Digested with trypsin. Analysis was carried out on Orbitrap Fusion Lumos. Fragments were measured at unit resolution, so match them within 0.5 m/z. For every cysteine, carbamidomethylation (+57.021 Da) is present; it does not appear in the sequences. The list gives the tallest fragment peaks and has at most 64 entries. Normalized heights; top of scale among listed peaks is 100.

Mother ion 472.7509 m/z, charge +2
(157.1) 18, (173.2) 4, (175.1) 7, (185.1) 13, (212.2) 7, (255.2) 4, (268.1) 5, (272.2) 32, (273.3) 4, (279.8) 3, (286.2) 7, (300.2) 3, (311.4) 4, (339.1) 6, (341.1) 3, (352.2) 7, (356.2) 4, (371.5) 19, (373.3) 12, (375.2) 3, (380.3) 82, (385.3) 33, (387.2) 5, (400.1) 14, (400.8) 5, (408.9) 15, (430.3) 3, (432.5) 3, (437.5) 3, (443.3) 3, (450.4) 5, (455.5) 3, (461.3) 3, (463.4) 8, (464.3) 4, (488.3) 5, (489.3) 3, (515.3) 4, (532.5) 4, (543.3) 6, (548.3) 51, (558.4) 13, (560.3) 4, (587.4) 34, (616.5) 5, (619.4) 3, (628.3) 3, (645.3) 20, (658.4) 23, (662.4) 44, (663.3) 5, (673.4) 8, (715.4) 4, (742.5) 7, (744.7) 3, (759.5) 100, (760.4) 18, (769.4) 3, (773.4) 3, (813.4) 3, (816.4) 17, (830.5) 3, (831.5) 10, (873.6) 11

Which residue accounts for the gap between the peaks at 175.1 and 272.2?
The two peaks differ by 97.1; this matches proline (P), residue mass 97.1.

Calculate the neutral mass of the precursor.
Using (m/z − 1.00728) × 2, the mass is 943.487 Da.

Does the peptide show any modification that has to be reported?
No, nothing to report.

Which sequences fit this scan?
1. AGGPNYLPR: 0.99

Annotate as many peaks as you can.
157.1 = y1-18, 175.1 = y1, 272.2 = y2, 380.3 = y6^2, 385.3 = y3, 408.9 = y7^2, 543.3 = b6-17, 548.3 = y4, 560.3 = b6, 645.3 = y5-17 or a7, 662.4 = y5, 663.3 = y5+i, 673.4 = b7, 759.5 = y6, 760.4 = y6+i, 816.4 = y7, 873.6 = y8